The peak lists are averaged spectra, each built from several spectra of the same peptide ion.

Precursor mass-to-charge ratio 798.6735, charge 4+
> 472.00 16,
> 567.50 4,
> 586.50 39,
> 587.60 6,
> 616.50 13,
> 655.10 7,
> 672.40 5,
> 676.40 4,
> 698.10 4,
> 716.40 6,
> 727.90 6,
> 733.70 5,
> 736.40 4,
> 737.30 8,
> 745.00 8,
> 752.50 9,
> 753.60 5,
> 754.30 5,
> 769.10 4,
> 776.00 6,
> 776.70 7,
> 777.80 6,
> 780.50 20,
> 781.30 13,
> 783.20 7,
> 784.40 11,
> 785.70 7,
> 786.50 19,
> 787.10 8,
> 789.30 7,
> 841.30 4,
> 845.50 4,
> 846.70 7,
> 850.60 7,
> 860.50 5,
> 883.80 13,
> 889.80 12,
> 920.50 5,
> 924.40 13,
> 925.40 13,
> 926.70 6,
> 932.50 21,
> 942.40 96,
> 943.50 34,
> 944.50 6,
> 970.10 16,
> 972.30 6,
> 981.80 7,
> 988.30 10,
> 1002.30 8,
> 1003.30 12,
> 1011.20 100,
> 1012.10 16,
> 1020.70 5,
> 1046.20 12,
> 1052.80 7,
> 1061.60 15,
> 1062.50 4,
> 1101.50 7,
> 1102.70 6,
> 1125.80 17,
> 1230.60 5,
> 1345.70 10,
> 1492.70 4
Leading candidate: ANVLKEEGFIEDFKVEGDTKPELELTLK
Confidence: 99%
PTMs: none | Molecular formula: C144H231N33O48 | Matched intensity: 62% | Protein match: Small ribosomal subunit protein uS8 (rpsH, P0A7W7) | Position in protein: 37-64 | Species: Escherichia coli
Labelled peaks: 472.00 -> y8++; 586.50 -> y10++; 672.40 -> y12++; 716.40 -> y6; 784.40 -> b7; 786.50 -> y14++; 841.30 -> b8; 845.50 -> y7; 850.60 -> y15++; 860.50 -> b15++; 889.80 -> y23+++; 924.40 -> y16++ or y8-H2O; 932.50 -> y24+++; 942.40 -> y8; 943.50 -> y8 iso1; 970.10 -> y25+++; 988.30 -> b9; 1011.20 -> b18++; 1046.20 -> y18++; 1061.60 -> b19++; 1101.50 -> b10; 1125.80 -> b20++; 1230.60 -> b11; 1345.70 -> b12; 1492.70 -> b13

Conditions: The origin of the sample is Escherichia coli. Note that fragmentation was by CID. Fragment m/z values are accurate only to about 0.5.